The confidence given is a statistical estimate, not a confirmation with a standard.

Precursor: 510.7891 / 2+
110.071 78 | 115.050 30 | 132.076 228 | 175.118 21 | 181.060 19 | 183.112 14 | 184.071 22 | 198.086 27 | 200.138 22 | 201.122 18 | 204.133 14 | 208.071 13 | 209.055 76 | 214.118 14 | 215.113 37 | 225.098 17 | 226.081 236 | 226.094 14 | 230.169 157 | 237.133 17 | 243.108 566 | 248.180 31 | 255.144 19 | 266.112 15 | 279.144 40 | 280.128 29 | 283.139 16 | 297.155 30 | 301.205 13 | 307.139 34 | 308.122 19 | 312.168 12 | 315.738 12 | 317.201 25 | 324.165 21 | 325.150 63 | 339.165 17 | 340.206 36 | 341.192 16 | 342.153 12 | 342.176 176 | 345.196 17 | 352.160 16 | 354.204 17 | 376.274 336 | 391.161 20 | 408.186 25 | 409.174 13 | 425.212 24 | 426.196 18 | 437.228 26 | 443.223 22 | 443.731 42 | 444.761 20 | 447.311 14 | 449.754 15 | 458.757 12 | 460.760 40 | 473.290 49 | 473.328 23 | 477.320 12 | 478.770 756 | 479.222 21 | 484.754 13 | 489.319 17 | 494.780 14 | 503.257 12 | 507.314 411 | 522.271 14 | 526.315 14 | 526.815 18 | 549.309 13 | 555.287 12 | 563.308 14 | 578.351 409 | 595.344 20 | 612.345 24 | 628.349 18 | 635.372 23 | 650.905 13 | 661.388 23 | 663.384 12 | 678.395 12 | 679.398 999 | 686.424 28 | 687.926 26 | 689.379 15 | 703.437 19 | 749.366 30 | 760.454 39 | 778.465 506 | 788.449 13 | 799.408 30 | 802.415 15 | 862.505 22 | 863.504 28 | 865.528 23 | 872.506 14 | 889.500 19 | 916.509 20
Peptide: NQVTAMK(tmt)
Conf.: very strong
Alternative assignments: none found
Error: -0.0 ppm | Share of listed intensity explained: 62% | Protein: Dihydrolipoyl dehydrogenase (DLD, A0ABI7X6D9) | Protein's organism: Felis catus | Neutral mass: 1019.564 Da | Residues the ladder does not order: N1-Q2
Ion assignments: {"internal VT-H2O": 183.11, "internal VT": 201.12, "a2": 215.11, "b2-H2O": 225.10, "b2-NH3": 226.08, "whole tag": 230.17, "b2": 243.11, "b3-H2O": 324.17, "b3-NH3": 325.15, "y4²⁺": 340.21, "b3": 342.18, "y1": 376.27, "b4-H2O": 425.21, "b4-NH3": 426.20, "b4": 443.22, "y6-H2O²⁺": 444.76, "y2": 507.31, "y3": 578.35, "y4-H2O": 661.39, "y4": 679.40, "y5-H2O": 760.45, "y5": 778.47, "y6-NH3": 889.50}

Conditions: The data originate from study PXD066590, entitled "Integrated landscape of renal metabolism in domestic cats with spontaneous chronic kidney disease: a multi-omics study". The sample under study is from Felis catus. Sample conditions: material: kidney cortex. Digestion enzyme: trypsin. MS used: Orbitrap Fusion Lumos.